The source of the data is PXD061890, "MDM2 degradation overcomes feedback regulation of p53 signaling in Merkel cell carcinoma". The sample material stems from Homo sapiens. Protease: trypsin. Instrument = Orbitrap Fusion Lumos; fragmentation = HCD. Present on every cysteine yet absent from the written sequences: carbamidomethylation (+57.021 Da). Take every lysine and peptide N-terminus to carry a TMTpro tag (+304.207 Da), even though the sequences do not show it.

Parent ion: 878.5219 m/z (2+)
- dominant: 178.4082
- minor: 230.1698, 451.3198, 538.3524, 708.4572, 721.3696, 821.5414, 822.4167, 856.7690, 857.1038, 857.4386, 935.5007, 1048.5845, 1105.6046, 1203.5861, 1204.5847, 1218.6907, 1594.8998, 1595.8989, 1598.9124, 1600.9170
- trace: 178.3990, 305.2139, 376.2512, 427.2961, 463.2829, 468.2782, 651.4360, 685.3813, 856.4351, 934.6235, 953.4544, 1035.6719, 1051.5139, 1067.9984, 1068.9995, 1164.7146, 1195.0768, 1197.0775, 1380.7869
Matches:
  ASEETLLGISK [0.99]
Modified residues: only the fixed ones | Chemical formula: C65[13C]14H136N14[15N]4O25 | Precursor mass error: +1.0 ppm | Bond coverage: 10 of 10 | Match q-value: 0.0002 | Taxon: Homo sapiens | Precursor neutral mass: 1755.029 Da
Peak labels: 708.46 y4; 1048.58 b7; 935.50 b6; 538.35 y2; 1105.60 b8; 451.32 y1; 822.42 b5; 821.54 y5; 721.37 b4; 1218.69 b9; 376.25 b1; 1035.67 y7; 305.21 cleaved tag; 1380.79 y10; 1164.71 y8; 651.44 y3; 934.62 y6; 463.28 b2